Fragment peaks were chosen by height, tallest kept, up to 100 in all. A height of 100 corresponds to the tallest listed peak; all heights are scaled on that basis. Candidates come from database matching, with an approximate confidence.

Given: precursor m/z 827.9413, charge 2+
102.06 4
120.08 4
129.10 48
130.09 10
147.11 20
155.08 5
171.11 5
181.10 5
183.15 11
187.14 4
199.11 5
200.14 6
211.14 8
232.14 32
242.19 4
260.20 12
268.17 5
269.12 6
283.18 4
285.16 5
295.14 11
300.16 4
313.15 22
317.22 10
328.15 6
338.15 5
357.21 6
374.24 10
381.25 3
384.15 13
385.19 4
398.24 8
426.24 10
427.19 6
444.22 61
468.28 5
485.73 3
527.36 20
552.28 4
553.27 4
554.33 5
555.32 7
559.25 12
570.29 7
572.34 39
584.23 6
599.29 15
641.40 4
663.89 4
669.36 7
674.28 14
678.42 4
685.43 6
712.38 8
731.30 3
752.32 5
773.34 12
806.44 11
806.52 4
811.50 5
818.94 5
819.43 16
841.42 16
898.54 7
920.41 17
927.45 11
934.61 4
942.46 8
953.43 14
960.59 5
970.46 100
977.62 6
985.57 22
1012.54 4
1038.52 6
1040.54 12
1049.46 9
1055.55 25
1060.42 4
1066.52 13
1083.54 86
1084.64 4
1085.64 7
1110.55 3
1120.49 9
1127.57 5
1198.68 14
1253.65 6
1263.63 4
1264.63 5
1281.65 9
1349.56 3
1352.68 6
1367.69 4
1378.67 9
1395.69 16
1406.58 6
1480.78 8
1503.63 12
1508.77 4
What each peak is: 147.11: y1 +K | 260.20: y2 +I | 374.24: y3 +N | 572.34: y5 +PT | 685.43: y6 +I | 385.19: b3 +[Acetyl]-AN[Deamidated]R | 599.29: b5 +VD | 712.38: b6 +L | 841.42: b7 +E | 970.46: b8 +E | 485.73: b8(2+) | 1083.54: b9 +I | 1281.65: b11 +PT | 1395.69: b12 +N | 1508.77: b13 +I | 129.10: y1-H2O | 130.09: y1-NH3 | 242.19: y2-H2O | 357.21: y3-NH3 | 554.33: y5-H2O | 555.32: y5-NH3 | 1253.65: y11-NH3 | 953.43: b8-NH3 | 1066.52: b9-NH3 | 1263.63: b11-H2O | 1264.63: b11-NH3 | 1378.67: b12-NH3 | 942.46: a8 | 1055.55: a9 | 1367.69: a12 | 1480.78: a13 | 818.94: precursor-H2O(2+) | 819.43: precursor-NH3(2+) | 295.14: int(PTN-H2O) | 313.15: int(PTN) | 426.24: int(IPTN) | 102.06: immonium E
Plausible peptides:
#1 [Acetyl]-AN[Deamidated]RVDLEEIPTNIK, 0.90
Mods: acetylation on the N-terminus and deamidation on N2; Elemental formula: C71H119N19O26; Calculated mass: 1653.8574 Da; Matched intensity: 53%; Bonds covered: 9 of 13

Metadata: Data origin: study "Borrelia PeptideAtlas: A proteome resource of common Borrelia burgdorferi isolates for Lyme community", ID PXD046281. The analysed material came from Borreliella burgdorferi. Sample details: run type: fraction series; strain: B31-5A4; extract: total proteome, high pH reversed-phase fractionation; fraction: fraction 11.